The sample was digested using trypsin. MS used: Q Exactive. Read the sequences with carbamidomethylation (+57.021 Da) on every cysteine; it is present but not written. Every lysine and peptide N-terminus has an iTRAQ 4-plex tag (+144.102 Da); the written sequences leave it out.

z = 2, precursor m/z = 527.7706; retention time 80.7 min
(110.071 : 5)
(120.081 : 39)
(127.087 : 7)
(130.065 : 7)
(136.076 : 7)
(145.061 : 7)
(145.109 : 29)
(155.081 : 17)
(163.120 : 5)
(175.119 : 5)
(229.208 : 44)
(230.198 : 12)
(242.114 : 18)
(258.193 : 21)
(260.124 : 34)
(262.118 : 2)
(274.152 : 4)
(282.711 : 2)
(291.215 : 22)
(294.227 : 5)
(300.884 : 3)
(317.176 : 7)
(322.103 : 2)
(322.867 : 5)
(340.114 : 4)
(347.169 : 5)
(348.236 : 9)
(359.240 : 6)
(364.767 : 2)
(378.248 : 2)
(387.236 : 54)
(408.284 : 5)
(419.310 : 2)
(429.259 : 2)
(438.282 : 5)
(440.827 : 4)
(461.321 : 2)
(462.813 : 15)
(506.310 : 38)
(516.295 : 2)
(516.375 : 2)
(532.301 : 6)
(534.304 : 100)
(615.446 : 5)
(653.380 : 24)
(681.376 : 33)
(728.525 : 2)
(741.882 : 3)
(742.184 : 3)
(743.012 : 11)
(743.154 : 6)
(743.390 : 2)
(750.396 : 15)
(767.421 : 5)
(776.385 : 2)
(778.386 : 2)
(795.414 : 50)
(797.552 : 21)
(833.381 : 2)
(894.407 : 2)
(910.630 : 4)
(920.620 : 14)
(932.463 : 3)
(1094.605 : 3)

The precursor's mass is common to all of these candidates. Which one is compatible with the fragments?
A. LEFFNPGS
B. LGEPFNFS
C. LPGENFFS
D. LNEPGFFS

Answer A: LEFFNPGS.

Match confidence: fairly confident
Peak identities:
- b3, 534.30
- b2, 387.24
- b5, 795.41
- immonium F, 120.08
- a3, 506.31
- y3, 260.12
- b4, 681.38
- intact tag, 145.11
- a4, 653.38
- b1, 258.19
- y3-H2O, 242.11
- internal PG, 155.08
- a1, 230.20
- y2-H2O, 145.06
- internal PG-CO, 127.09
- a2, 359.24
- a5, 767.42
- b7-NH3, 932.46
- b5-NH3, 778.39
- b3-H2O, 516.30
- internal FN, 262.12